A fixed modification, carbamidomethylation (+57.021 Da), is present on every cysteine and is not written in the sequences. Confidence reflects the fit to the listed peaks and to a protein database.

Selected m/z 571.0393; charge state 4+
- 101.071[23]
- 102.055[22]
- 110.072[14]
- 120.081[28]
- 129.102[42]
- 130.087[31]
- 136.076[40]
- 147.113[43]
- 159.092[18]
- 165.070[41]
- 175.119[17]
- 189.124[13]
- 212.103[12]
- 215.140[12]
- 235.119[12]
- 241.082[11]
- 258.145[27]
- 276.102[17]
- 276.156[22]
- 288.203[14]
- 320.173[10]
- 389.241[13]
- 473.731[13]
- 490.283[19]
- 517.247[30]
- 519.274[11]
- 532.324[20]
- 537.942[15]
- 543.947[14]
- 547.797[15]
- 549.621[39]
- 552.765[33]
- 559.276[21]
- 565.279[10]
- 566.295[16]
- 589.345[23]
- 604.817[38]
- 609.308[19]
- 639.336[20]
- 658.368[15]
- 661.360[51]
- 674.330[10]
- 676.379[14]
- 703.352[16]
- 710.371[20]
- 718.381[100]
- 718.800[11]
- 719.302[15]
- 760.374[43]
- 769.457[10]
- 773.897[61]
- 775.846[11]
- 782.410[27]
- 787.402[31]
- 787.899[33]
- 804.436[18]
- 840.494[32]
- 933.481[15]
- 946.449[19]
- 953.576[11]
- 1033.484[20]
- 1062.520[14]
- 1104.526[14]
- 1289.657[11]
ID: N(+0.98)EKITMQNLNDRLASYLEK - medium; else NEKITMQNLNDRLASYLEK picked at isotope +1 - very low
A deamidated peptide is hard to tell from a heavier isotope of the unmodified one.
Source protein: Keratin, type I cytoskeletal 13 (KRT13, P13646) | Species: Homo sapiens | Measured neutral mass: 2280.128 Da
Peak annotations (best match): 147.113 y1; 276.156 y2; 389.241 y3; 639.336 y5; 320.173 y5²⁺; 710.371 y6; 490.283 y8²⁺; 547.797 y9²⁺; 604.817 y10²⁺; 661.360 y11²⁺; 718.381 y12²⁺; 782.410 y13²⁺; 129.102 y1-H2O; 130.087 y1-NH3; 258.145 y2-H2O; 773.897 y13-NH3²⁺; 235.119 b4-NH3²⁺; 101.071 imm Q; 102.055 imm E; 136.076 imm Y

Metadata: The sample is from Homo sapiens. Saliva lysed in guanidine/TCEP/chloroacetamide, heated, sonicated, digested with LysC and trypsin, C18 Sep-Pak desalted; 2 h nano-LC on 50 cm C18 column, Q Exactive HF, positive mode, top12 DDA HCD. Sample details: material: stimulated saliva; extract: LysC and trypsin digest; method: nano-LC C18 reversed phase, Q Exactive HF, top12 DDA HCD. Acquired with HCD fragmentation.